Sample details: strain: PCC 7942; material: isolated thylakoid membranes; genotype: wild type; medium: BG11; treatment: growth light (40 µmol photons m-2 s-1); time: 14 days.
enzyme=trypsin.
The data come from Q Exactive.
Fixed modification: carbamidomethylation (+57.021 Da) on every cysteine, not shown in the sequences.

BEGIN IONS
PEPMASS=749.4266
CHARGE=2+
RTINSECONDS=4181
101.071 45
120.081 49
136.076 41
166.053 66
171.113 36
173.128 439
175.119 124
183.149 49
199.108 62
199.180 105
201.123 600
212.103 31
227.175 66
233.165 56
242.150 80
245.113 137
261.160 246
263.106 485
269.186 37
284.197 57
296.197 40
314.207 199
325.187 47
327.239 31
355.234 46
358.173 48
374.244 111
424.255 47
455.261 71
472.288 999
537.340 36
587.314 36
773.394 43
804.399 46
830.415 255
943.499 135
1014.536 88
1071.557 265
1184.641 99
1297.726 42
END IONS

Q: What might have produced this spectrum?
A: {"TVLLGALGWDPSLR": "near certain, 99%"}

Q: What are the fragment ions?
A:
- 472.288: y4
- 201.123: b2
- 173.128: a2
- 1071.557: y10
- 830.415: y7
- 314.207: b3
- 943.499: y8
- 175.119: y1
- 199.180: internal-LL-CO
- 1184.641: y11
- 1014.536: y9
- 242.150: internal-LGA
- 455.261: y4-NH3
- 227.175: internal-LL
- 284.197: internal-LLG
- 355.234: internal-LLGA
- 773.394: y6
- 1297.726: y12
- 296.197: b3-H2O
- 171.113: internal-LG
- 587.314: y5
- 537.340: b6-H2O

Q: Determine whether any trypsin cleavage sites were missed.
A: There are none.

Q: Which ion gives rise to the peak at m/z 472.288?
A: The annotation at m/z 472.288 is y4, which stands for the last 4 residues (PSLR), charge 1+.

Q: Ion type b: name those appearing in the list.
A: b2 and b3.